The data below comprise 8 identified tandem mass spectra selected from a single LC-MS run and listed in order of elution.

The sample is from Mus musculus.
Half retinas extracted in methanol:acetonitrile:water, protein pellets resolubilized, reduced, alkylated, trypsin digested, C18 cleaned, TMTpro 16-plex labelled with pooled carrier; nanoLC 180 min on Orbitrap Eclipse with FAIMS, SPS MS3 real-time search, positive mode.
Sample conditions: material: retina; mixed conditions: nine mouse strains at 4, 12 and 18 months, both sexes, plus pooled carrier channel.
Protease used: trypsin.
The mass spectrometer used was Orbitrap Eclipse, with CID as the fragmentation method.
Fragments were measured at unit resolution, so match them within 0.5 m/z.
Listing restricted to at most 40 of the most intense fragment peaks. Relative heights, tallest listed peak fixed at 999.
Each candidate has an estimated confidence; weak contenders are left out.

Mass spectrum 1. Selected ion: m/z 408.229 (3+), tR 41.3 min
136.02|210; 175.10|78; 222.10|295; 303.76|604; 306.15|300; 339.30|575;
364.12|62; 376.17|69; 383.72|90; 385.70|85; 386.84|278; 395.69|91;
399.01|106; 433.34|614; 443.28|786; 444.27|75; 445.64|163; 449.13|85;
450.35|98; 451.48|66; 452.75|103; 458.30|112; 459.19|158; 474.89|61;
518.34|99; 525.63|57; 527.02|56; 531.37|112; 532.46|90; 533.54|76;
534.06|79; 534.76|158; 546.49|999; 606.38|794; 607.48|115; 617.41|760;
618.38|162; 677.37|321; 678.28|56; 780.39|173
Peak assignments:
- 175.10: y1+ +R
- 306.15: y2+ +M
- 443.28: y3+ +H
- 222.10: y3++
- 606.38: y4+ +Y
- 303.76: y4++
- 677.37: y5+ +A
- 339.30: y5++
- 395.69: y6++ +L
- 376.17: b1+ +[TMTpro]-A
- 433.34: b2+ +G
- 546.49: b3+ +L
- 617.41: b4+ +A
- 780.39: b5+ +Y
- 459.19: b6++ +H
- 450.35: b6-H2O++
- 518.34: a3+
- 136.02: immonium Y
- 444.27: y3+ iso1
- 607.48: y4+ iso1
- 618.38: b4+ iso1
- 678.28: y5+ iso1
First choice: [TMTpro]-AGLAYHMR
Certainty: 0.99
Explained intensity: 80%
Observed mass: 1221.665 Da

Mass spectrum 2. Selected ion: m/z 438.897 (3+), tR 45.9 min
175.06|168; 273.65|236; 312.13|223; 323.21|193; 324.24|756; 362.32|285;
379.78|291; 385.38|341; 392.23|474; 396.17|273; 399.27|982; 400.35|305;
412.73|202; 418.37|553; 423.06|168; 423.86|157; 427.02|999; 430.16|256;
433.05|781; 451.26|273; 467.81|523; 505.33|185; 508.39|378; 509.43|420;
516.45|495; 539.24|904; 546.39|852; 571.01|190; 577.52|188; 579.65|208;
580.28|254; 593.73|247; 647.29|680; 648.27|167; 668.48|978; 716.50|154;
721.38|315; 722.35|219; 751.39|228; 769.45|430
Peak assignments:
- 175.06: y1+ +R
- 312.13: y2+ +H
- 399.27: y3+ +S
- 546.39: y4+ +F
- 273.65: y4++
- 647.29: y5+ +T
- 324.24: y5++
- 392.23: b1+ +[TMTpro]-S
- 539.24: b2+ +F
- 668.48: b3+ +E
- 769.45: b4+ +T
- 385.38: b4++
- 571.01: b7++ +FSH
- 379.78: y6-H2O++
- 751.39: b4-H2O+
- 433.05: precursor-H2O+++
- 400.35: y3+ iso1
- 648.27: y5+ iso1
First choice: [TMTpro]-SFETFSHR
Certainty: 0.99
Explained intensity: 56%
Observed mass: 1313.669 Da

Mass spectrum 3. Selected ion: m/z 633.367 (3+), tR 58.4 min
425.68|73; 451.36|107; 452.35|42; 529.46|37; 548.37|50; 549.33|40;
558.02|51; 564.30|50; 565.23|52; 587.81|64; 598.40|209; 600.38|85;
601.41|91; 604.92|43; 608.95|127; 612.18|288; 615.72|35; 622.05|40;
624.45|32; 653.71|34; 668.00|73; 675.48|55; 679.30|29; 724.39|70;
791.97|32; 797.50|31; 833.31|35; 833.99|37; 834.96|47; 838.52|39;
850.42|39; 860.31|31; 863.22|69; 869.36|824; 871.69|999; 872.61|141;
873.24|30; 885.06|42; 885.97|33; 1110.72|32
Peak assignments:
- 451.36: y1+ +K[TMTpro]
- 564.30: y2+ +I
- 838.52: y4+ +NC[Carbamidomethyl]
- 850.42: b4+
- 425.68: b4++
- 587.81: b7++ +PIN
- 668.00: b8++ +C[Carbamidomethyl]
- 452.35: y1+ iso1
First choice: [TMTpro]-RPYEPINC[Carbamidomethyl]IK[TMTpro]
Certainty: 0.90
Explained intensity: 11%
Observed mass: 1897.079 Da

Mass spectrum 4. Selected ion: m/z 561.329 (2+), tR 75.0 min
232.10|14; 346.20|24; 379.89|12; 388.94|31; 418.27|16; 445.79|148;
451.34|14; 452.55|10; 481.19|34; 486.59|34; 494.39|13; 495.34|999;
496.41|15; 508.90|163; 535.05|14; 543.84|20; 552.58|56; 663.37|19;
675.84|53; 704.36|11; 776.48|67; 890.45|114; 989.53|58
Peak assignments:
- 232.10: y2+ +VN
- 346.20: y3+ +N
- 418.27: b1+ +[TMTpro]-I
- 663.37: b4+ +GTS
- 776.48: b5+ +I
- 890.45: b6+ +N
- 989.53: b7+ +V
First choice: [TMTpro]-IGTSINVN
Certainty: 0.90
Explained intensity: 16%
Observed mass: 1120.643 Da

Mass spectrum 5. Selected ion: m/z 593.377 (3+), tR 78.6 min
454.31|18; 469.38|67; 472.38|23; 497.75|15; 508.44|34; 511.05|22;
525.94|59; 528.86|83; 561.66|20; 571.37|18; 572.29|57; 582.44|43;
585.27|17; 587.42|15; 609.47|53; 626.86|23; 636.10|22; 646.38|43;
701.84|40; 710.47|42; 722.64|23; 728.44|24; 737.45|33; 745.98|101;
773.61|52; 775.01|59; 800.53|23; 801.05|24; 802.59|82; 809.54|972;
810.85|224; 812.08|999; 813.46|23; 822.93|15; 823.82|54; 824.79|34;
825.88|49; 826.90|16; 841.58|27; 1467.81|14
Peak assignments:
- 728.44: y6+
- 841.58: y7+ +I
- 525.94: b4++
- 582.44: b5++ +L
- 646.38: b6++ +Q
- 710.47: b7++ +Q
- 745.98: b8++ +A
- 802.59: b9++ +L
First choice: [TMTpro]-AK[TMTpro]EILQQALR
Certainty: 0.90
Explained intensity: 12%
Observed mass: 1777.109 Da

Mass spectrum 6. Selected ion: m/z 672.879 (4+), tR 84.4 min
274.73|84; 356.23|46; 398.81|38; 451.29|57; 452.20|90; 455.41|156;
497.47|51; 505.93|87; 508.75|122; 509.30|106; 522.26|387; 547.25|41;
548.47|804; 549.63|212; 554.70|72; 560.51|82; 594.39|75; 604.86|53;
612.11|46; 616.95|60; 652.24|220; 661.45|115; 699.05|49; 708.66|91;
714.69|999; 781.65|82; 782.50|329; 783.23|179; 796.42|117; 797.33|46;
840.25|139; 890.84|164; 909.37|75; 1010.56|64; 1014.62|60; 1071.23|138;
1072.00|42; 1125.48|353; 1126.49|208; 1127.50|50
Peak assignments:
- 451.29: y1+ +K[TMTpro]
- 548.47: y2+ +P
- 274.73: y2++
- 661.45: y3+ +I
- 604.86: y5++ +DK[TMTpro]
- 782.50: y8++ +PEE
- 522.26: y8+++
- 840.25: y9++ +D
- 560.51: y9+++
- 890.84: y10++ +T
- 594.39: b3+ +[TMTpro]-AFA
- 796.42: b5+ +SD
- 909.37: b6+ +I
- 455.41: b6++
- 1010.56: b7+ +T
- 505.93: b7++
- 1125.48: b8+ +D
- 612.11: b9++ +P
- 1014.62: b13++
- 1071.23: b14++ +I
- 549.63: y2+ iso1
- 797.33: b5+ iso1
- 1126.49: b8+ iso1
First choice: [TMTpro]-AFASDITDPEEDK[TMTpro]IPK[TMTpro]
Certainty: 0.99
Explained intensity: 62%
Observed mass: 2687.487 Da

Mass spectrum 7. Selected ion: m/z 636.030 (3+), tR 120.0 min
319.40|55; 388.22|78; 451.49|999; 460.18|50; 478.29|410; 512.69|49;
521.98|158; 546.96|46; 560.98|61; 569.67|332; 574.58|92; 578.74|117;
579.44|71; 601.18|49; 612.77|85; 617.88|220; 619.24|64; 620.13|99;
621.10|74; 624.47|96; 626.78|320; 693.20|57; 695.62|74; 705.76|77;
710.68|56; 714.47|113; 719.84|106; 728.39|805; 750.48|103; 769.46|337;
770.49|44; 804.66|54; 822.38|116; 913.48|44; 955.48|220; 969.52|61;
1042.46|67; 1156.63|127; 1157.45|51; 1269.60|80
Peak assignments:
- 451.49: y1+ +K[TMTpro]
- 319.40: y2++ +W
- 750.48: y3+ +L
- 569.67: y6++ +WSN
- 769.46: b4+
- 955.48: b5+ +W
- 478.29: b5++
- 1042.46: b6+ +S
- 521.98: b6++
- 1156.63: b7+ +N
- 578.74: b7++
- 1269.60: b8+ +L
- 728.39: b9++ +W
- 626.78: b8-H2O++
- 719.84: b9-H2O++ or b9-NH3++
- 770.49: b4+ iso1
- 1157.45: b7+ iso1
First choice: [TMTpro]-TYSLWSNLWK[TMTpro]
Certainty: 0.99
Explained intensity: 71%
Observed mass: 1905.068 Da

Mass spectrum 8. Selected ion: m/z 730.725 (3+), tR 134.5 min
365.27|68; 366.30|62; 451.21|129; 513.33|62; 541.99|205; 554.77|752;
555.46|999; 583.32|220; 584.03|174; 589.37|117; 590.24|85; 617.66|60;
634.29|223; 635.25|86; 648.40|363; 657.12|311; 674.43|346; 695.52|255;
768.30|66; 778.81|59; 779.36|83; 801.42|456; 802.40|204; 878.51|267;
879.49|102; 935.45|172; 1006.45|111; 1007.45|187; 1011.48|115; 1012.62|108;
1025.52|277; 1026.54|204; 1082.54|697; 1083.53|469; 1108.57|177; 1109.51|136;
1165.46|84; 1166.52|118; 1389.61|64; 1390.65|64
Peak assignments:
- 589.37: y5+
- 801.42: y7+ +PD
- 1011.48: y9+ +PL
- 1108.57: y10+ +P
- 554.77: y10++
- 583.32: y11++ +G
- 657.12: y12++ +F
- 779.36: y14++ +PF
- 634.29: b3+ +[TMTpro]-DDV
- 878.51: b5+ +PF
- 1025.52: b6+ +F
- 513.33: b6++
- 1082.54: b7+ +G
- 541.99: b7++
- 1389.61: b10+ +PPL
- 695.52: b10++
- 935.45: b15++
- 1007.45: b6-H2O+
- 635.25: b3+ iso1
- 802.40: y7+ iso1
- 879.49: b5+ iso1
- 1026.54: b6+ iso1
- 1083.53: b7+ iso1
- 1109.51: y10+ iso1
- 1390.65: b10+ iso1
First choice: [TMTpro]-DDVPFFGPPLPDPAVFR
Certainty: 0.90
Explained intensity: 68%
Observed mass: 2189.153 Da